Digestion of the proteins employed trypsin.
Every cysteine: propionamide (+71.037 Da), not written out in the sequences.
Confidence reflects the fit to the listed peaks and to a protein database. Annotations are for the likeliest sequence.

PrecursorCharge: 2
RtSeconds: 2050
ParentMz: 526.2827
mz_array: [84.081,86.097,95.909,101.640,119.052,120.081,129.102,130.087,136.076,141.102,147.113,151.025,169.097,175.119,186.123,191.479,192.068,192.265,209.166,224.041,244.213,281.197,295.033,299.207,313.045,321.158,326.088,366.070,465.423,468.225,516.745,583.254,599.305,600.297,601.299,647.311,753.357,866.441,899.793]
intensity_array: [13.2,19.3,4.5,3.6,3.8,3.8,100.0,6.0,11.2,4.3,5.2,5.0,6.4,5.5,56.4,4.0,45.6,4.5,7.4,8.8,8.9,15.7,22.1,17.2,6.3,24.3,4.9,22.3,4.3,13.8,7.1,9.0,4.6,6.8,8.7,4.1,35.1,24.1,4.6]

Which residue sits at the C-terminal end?
K, that is, lysine.

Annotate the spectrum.
147.11	y1 +K
321.16	y2 +C
468.23	y3 +F
583.25	y4 +D
753.36	y6 +GL
866.44	y7 +I
186.12	b2 +GK
299.21	b3 +I
129.10	y1-H2O
130.09	y1-NH3
169.10	b2-NH3
281.20	b3-H2O
84.08	immonium K-NH3
86.10	immonium L/I
120.08	immonium F

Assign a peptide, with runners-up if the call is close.
GKIGLDFCK (99%)

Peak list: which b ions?
b2 and b3.